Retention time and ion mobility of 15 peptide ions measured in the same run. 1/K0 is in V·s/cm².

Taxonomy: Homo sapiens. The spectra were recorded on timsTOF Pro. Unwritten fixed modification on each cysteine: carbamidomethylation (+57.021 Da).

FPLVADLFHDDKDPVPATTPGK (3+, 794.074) RT 75.7 min; 1/K0 = 0.985
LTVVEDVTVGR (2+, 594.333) RT 51.1 min; 1/K0 = 0.895
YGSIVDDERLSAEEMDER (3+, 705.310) RT 52.5 min; 1/K0 = 0.875
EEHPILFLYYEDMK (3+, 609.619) RT 77.9 min; 1/K0 = 0.800
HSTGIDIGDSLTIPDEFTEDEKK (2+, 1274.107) RT 69.9 min; 1/K0 = 1.318
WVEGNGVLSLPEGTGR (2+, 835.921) RT 65.0 min; 1/K0 = 1.056
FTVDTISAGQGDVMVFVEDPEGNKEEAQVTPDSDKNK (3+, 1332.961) RT 75.4 min; 1/K0 = 1.227
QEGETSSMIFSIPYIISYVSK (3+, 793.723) RT 107.7 min; 1/K0 = 1.052
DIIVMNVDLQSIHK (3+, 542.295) RT 72.8 min; 1/K0 = 0.832
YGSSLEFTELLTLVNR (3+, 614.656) RT 101.0 min; 1/K0 = 0.850
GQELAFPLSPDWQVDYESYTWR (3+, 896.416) RT 100.2 min; 1/K0 = 0.992
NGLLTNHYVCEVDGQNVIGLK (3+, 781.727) RT 66.9 min; 1/K0 = 1.027
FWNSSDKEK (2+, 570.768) RT 16.7 min; 1/K0 = 0.916
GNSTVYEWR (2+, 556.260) RT 36.9 min; 1/K0 = 0.869
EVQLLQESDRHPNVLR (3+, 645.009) RT 43.6 min; 1/K0 = 0.910